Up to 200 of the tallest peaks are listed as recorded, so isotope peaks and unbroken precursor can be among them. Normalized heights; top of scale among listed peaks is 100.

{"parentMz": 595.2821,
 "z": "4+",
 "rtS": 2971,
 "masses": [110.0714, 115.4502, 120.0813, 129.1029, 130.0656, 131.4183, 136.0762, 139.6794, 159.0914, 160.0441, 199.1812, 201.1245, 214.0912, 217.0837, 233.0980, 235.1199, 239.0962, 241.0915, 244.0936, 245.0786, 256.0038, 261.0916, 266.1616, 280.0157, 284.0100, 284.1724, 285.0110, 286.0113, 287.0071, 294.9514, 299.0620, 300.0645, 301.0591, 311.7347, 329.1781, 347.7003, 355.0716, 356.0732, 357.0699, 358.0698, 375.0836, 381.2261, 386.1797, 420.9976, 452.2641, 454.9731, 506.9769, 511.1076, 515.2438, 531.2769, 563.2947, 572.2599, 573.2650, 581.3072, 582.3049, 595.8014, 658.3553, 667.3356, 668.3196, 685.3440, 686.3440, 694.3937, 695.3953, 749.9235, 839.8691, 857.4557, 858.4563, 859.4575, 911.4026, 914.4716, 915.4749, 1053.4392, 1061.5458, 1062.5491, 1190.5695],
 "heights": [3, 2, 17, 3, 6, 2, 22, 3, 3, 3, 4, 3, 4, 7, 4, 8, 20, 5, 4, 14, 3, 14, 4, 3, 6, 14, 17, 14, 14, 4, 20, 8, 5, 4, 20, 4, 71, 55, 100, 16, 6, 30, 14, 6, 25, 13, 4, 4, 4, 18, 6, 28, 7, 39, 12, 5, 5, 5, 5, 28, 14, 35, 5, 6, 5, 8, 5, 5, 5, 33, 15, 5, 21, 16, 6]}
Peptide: NDRWIQDEMEFGYIEAPHK
P(correct): 0.99
Calculated monoisotopic mass: 2377.0797 Da | Share of listed intensity explained: 50% | Cleavages seen: 11 of 18 | Source protein: Protein-arginine deiminase type-1 (PADI1, Q9ULC6) | Residues: 346-364 | Protein's organism: Homo sapiens
Peak annotations:
- 581.3072: y5
- 694.3937: y6
- 914.4716: y8
- 381.2261: y3
- 685.3440: b5
- 572.2599: b4
- 452.2641: y4
- 136.0762: imm(Y)
- 1061.5458: y9
- 531.2769: y9++
- 120.0813: imm(F)
- 1062.5491: y9 isotope
- 915.4749: y8 isotope
- 284.1724: y2
- 386.1797: b3
- 245.0786: DE internal
- 261.0916: EM internal
- 686.3440: b5 isotope
- 857.4557: y7
- 235.1199: PH internal
- 573.2650: b4 isotope
- 217.0837: DE-CO internal
- 563.2947: y5-H2O
- 858.4563: y7 isotope
- 668.3196: b5-NH3
- 695.3953: y6 isotope
- 911.4026: b7-NH3
- 859.4575: y7 2nd isotope
- 667.3356: b5-H2O
- 244.0936: QD internal
- 347.7003: y6++
- 266.1616: y2-H2O
- 233.0980: EM-CO internal
- 159.0914: imm(W)
- 110.0714: imm(H)
- 129.1029: y1-H2O

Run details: Species of origin: Homo sapiens. Protease used: trypsin. The fragmentation method was HCD.